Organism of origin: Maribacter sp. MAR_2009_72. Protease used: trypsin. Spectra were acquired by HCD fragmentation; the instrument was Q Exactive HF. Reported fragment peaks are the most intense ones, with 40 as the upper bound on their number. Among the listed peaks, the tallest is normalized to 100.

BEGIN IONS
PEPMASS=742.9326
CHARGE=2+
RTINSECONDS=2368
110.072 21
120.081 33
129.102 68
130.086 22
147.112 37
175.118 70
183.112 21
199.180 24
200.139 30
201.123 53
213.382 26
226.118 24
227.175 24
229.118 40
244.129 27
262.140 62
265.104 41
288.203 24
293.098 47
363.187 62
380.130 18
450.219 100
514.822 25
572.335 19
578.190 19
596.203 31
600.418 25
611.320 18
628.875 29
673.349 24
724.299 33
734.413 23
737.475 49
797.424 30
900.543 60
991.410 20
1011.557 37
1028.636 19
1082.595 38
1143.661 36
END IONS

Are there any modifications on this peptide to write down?
None.

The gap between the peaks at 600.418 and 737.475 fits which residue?
Observed 137.057, residue mass 137.059, matched to histidine (H).

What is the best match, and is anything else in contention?
DIIDKYHAIIKR
Confidence in the match: secure
Next best: none in contention

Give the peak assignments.
- y1 +R, 175.118
- y5, 600.418
- y6 +H, 737.475
- y7 +Y, 900.543
- y8 +K, 1028.636
- y8++, 514.822
- y9 +D, 1143.661
- y9++, 572.335
- y10++ +I, 628.875
- b2 +DI, 229.118
- a2, 201.123
- p-NH3++, 734.413
- imm(H), 110.072

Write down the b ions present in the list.
b2.

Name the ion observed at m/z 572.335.
The peak at m/z 572.335 belongs to y9++, i.e. the last 9 residues (DKYHAIIKR), charge 2+.

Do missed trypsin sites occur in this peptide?
Cleavage was missed after K5 and K11, for a total of 2.

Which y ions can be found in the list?
y1, y5, y6, y7, y8, y9 and y10.